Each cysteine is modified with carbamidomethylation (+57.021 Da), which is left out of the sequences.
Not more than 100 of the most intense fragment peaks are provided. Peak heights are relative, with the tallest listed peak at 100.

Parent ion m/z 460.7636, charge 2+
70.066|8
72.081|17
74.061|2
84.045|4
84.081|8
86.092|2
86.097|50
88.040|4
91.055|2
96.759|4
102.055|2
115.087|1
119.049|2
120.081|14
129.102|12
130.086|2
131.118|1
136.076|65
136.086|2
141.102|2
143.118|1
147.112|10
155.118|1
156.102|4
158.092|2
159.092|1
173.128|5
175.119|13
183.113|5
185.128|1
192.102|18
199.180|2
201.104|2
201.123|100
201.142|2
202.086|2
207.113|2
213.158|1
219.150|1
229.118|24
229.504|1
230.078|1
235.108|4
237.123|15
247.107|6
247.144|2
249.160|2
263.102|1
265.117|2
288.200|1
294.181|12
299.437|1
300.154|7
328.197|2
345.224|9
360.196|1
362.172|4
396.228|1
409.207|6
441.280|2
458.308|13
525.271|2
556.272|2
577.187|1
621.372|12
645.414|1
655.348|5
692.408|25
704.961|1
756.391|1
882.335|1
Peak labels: y1 +R (175.119) | y2 +L (288.200) | y3 +G (345.224) | y4 +I (458.308) | y5 +Y (621.372) | y6 +A (692.408) | b2 +DI (229.118) | b3 +A (300.154) | y1-NH3 (158.092) | y3-NH3 (328.197) | y4-NH3 (441.280) | a1 (88.040) | a2 (201.123) | int. IA (185.128) | int. AY-CO (207.113) | int. AY (235.108) | Imm-L/I (86.097) | Imm-Y (136.076)
Proposed peptides:
#1 DIAYIGLR, probability 0.99
Molecular formula: C42H69N11O12; Theoretical neutral mass: 919.5127 Da; Mass error: -0.1 ppm; Matched intensity: 61%; Bond coverage: 6 of 7; Protein: Arginase (TRIADDRAFT_52723, B3RJY7); Precursor neutral mass: 919.513 Da
Apparently also in the isolation window: YTVFDFK/2 at m/z 460.23, with y1 (147.112) | b2 (265.117) | y2 (294.181) | y3 (409.207) | y4 (556.272) | y5 (655.348) | y6 (756.391)

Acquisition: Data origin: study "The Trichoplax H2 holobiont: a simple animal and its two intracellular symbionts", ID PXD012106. Material from Trichoplax sp. H2 was analysed. The sample: material: whole animals. Digest: trypsin. For these measurements the instrument was Q Exactive and fragmentation was done by HCD.